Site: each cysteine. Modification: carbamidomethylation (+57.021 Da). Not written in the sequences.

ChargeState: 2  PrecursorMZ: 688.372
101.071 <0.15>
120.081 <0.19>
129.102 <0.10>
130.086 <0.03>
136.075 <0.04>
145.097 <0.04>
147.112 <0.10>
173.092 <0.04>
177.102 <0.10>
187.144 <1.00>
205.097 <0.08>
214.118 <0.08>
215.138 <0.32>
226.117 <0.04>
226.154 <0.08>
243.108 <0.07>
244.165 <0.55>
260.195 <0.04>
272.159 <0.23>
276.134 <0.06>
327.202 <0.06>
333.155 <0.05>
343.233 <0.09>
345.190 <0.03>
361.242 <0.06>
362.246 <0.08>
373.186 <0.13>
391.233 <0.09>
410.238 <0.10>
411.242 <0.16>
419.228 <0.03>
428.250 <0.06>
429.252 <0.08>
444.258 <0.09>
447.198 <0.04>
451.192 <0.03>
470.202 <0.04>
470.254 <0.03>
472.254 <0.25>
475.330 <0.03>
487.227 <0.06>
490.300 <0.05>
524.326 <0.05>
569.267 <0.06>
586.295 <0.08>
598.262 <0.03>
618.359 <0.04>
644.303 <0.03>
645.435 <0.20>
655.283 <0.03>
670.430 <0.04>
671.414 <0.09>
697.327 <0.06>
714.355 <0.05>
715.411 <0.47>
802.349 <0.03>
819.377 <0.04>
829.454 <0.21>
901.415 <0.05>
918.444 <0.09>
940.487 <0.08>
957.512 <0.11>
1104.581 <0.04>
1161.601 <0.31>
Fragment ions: y1+ +K at 147.112, y2+ +P at 244.165, y3+ +V at 343.233, y4+ +F at 490.300, y6+ +GA at 618.359, y7+ +P at 715.411, y8+ +N at 829.454, y9+ +Q at 957.512, y10+ +F at 1104.581, y11+ +G at 1161.601, b2+ +TL at 215.138, b3+ +G at 272.159, b4+ +F at 419.228, y1-H2O+ at 129.102, y1-NH3+ at 130.086, y2-H2O+ at 226.154, y9-NH3+ at 940.487, b6-NH3+ at 644.303, a2+ at 187.144, a4+ at 391.233, GF-CO internal at 177.102, GF internal at 205.097, PGA internal at 226.117, QN internal at 243.108, FQ internal at 276.134, GFQ internal at 333.155, PGAF internal at 373.186, GFQN internal at 447.198, PGAFV internal at 472.254, FQNP internal at 487.227, immonium Q at 101.071, immonium F at 120.081
Top candidate: TLGFQNPGAFVPK
Certainty: confident, 99%
Monoisotopic mass: 1374.7296 Da | Explained intensity: 72% | Cleavages seen: 10 of 12 | Observed mass: 1374.729 Da | Order taken from the database: T1-L2, G8-A9

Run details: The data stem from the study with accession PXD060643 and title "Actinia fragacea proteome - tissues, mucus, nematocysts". The material is from Actinia fragacea. Recorded for this sample: material: nematocysts; extract: SDT buffer protein extract, trypsin digest. Digestion of the proteins employed trypsin. Spectra from Q Exactive HF.